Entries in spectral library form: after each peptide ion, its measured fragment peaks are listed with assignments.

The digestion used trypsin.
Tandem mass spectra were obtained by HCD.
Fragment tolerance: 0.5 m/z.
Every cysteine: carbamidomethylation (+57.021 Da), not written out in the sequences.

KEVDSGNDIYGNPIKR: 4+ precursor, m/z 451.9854
136.2 0.44 [Imm-Y]
137.0 0.13
159.9 0.18
173.1 0.29
175.1 0.34 [y1]
178.1 0.57
183.1 0.24
185.1 0.10
193.1 0.14
195.1 0.11
201.1 0.36
210.0 0.32
211.1 0.11
212.0 0.18
221.1 0.19
240.1 0.16 [b2-H2O]
241.1 0.11
257.2 0.22 [y4^2]
257.8 0.10
337.1 0.12
339.2 0.12 [b3-H2O]
342.7 0.13 [y6^2]
357.2 0.18 [b3]
416.2 0.19 [y3]
424.2 0.30 [y7^2]
424.7 0.17
434.3 0.10
472.2 0.16 [b4]
496.4 0.11 [y4-NH3]
513.4 1.00 [y4]
514.4 0.39 [y4 isotope]
627.4 0.17 [y5]
628.3 0.10
667.5 0.13 [y12^2]
684.5 0.50 [y6]
685.5 0.30
845.4 0.17 [b8]
846.4 0.12 [b8 isotope]
847.6 0.28 [y7]
848.5 0.18 [y7 isotope]
Match probability: 0.99

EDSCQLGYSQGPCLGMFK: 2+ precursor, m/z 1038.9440
147.2 0.34 [y1]
159.1 0.17
178.0 0.39
186.1 0.19
197.0 0.18
199.1 0.67
204.1 0.22
212.0 0.16
227.2 0.36 [b2-H2O]
229.1 0.23
248.1 0.18
274.1 0.25
289.1 0.29
294.2 0.33 [y2]
313.1 0.22
314.2 0.15
315.2 1.00
316.2 0.19
331.2 0.17
332.1 0.15
365.1 0.16
376.2 0.17
418.1 0.15
428.2 0.16
446.2 0.29
456.1 0.15
482.2 0.38 [y4]
483.2 0.17
595.4 0.37 [y5]
596.3 0.33
852.6 0.43 [y7]
909.5 0.58 [y8]
910.5 0.23 [y8 isotope]
1020.6 0.24 [y9-NH3]
1124.6 0.51 [y10]
1125.6 0.26 [y10 isotope]
1181.7 0.15
1344.8 0.48 [y12]
1345.8 0.29 [y12 isotope]
1346.8 0.22
Match probability: 0.99